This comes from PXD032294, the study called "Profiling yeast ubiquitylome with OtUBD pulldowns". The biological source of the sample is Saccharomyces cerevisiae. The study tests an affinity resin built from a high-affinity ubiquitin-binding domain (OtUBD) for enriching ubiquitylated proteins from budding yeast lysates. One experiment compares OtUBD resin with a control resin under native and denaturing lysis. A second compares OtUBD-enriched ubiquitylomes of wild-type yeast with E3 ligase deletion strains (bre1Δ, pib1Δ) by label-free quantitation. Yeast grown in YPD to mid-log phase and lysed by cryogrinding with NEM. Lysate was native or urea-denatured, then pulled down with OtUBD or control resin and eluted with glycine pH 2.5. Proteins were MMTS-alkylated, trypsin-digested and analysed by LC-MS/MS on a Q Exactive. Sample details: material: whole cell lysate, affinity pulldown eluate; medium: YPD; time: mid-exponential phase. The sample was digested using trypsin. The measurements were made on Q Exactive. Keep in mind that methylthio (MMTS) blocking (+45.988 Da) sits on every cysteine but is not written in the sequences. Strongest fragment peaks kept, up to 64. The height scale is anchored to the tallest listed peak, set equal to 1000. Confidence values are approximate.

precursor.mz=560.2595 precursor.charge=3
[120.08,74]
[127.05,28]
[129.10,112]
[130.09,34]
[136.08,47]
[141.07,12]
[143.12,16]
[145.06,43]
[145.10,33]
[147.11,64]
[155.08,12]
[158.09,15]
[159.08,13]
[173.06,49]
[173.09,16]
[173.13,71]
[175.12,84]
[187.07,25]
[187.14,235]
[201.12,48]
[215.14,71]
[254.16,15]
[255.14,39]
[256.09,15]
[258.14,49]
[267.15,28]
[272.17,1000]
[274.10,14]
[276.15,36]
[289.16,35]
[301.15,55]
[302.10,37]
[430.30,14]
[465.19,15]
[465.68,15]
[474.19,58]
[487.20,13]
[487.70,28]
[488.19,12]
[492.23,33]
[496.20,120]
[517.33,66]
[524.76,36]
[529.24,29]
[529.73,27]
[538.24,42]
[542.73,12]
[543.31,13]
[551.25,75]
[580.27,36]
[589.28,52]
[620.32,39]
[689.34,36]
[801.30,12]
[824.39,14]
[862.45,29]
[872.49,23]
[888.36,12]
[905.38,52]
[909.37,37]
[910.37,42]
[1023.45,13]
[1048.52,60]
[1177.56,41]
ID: N(+0.98)GESLEGEEIKSEEK - 98%
PTMs: deamidation on N1; Elemental formula: C68H111N17O32; Backbone bonds with an ion: 9 of 14; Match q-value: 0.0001; From protein: 26S proteasome regulatory subunit RPN1 (RPN1, P38764); Residues whose order the peaks leave open: N1-G2, S4-L5, G7-E8, E9-I10, S12-E13
Annotation:
129.10: y(1)-H2O
147.11: y(1)
1048.52: y(9)
589.28: y(10)++
258.14: y(2)-H2O
173.06: b(2)
145.06: a(2)
1177.56: y(10)
620.32: y(5)
302.10: b(3)
580.27: y(10)-H2O++
276.15: y(2)
689.34: y(12)++
524.76: y(9)++
130.09: y(1)-NH3
492.23: y(4)
862.45: y(7)
274.10: a(3)